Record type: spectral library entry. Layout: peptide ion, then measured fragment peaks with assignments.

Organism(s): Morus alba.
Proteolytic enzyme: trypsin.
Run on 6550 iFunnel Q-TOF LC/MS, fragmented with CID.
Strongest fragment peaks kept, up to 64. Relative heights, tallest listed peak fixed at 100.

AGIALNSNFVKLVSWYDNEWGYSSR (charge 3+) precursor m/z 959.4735
72.079	18	imm. V
86.095	100	imm. L/I
121.098	20	?
141.064	18	?
147.112	17	?
159.089	16	imm. W
167.117	21	?
216.096	22	?
222.089	23	?
242.147	61	b3
243.154	19	?
298.206	16	?
308.102	16	?
313.188	19	b4
349.183	41	y3
398.271	19	?
426.267	29	b5
540.300	20	?
562.261	17	?
569.263	39	y5
599.340	25	?
601.852	18	?
664.393	24	b13++
664.885	18	?
666.251	19	?
722.899	17	?
747.867	25	?
748.921	15	?
755.345	36	y6
775.323	27	y12++
800.939	19	b15++
803.427	19	?
812.596	18	?
849.365	17	?
854.406	17	?
865.426	20	?
871.362	21	?
871.424	16	b9-NH3
911.418	17	?
919.898	18	?
920.772	21	?
937.415	23	?
950.963	22	?
953.453	18	p-H2O+++
957.057	17	?
1113.464	28	y9
1125.539	20	y18++
1150.044	16	?
1169.042	15	y19++
1170.040	20	?
1205.067	18	?
1218.086	19	?
1226.068	26	y20++
1226.580	49	y20++ 13C
1249.607	18	?
1276.549	32	?
1277.511	19	?
1282.631	15	y21++
1285.303	20	?
1301.116	15	?
1318.121	23	y22++
1403.173	21	y24++
1462.582	24	y11
1550.635	20	?
Estimated probability: 0.99